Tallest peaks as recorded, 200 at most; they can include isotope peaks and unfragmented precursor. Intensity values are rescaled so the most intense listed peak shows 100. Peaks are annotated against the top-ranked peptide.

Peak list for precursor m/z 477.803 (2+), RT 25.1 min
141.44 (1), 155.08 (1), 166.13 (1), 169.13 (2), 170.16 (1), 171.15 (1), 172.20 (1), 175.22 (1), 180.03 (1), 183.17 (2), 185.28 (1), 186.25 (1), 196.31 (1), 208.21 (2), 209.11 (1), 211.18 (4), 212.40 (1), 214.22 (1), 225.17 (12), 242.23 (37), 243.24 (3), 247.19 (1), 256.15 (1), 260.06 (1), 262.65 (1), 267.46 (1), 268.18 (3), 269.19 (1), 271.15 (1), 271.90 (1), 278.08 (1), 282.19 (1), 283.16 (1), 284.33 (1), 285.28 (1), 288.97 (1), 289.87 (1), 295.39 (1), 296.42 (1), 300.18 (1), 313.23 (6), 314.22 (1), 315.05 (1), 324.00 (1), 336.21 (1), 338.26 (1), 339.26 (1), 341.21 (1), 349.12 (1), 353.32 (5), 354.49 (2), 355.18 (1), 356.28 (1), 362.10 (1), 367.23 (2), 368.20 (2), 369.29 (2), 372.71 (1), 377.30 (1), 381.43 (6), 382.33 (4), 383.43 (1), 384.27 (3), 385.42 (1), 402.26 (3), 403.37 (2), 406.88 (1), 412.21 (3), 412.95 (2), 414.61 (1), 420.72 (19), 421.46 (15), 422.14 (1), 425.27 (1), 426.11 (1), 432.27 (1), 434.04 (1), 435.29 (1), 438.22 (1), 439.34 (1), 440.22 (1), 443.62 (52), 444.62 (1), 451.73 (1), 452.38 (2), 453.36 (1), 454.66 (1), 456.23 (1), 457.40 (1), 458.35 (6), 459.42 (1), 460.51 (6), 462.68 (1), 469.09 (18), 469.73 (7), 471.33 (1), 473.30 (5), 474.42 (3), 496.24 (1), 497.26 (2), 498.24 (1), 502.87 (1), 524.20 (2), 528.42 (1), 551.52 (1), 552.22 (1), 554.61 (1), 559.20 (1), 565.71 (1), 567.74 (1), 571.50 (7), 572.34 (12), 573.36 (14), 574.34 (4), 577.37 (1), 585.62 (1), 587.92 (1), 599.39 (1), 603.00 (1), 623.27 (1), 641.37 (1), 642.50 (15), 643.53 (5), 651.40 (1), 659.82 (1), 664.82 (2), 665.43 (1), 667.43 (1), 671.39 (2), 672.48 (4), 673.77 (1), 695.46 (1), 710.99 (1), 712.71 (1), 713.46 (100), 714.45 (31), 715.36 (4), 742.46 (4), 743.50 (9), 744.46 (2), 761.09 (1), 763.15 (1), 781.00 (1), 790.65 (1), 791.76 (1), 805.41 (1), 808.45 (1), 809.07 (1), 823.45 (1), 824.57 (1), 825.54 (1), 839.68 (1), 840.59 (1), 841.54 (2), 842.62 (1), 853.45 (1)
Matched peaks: 458.35 y4, 571.50 y5 +L, 642.50 y6 +A, 713.46 y7 +A, 841.54 y8 +Q, 421.46 y8^2+, 242.23 b2 +IQ, 313.23 b3 +A, 384.27 b4 +A, 497.26 b5 +L, 225.17 b2-NH3, 367.23 b4-NH3, 469.09 precursor-H2O^2+, 459.42 y4 isotope, 498.24 b5 isotope, 643.53 y6 isotope, 714.45 y7 isotope, 842.62 y8 isotope
Best hit: IQAALPTIK
Estimated confidence: 99%
PTMs: none
Chemical formula: C44H79N11O12
Monoisotopic mass: 953.5910 Da
Intensity explained: 51%
Precursor neutral mass: 953.591 Da

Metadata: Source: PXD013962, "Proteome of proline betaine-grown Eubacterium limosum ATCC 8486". Species sampled: Eubacterium limosum. Anaerobic cultures harvested at OD600 0.45; cryogrinding, RIPA and urea/thiourea lysis, TCA precipitation, trypsin digestion; 2D LC (high-pH C18, 8 fractions, then low-pH C18) on Orbitrap Fusion with CID/ETD ion-trap MS2. Experimental condition: strain: ATCC 8486; material: cells; medium: defined medium with 50 mM proline betaine; treatment: growth substrate proline betaine. Proteins were proteolysed with trypsin. Acquired on Orbitrap Fusion. MS2 resolution: low (0.5 m/z tolerance).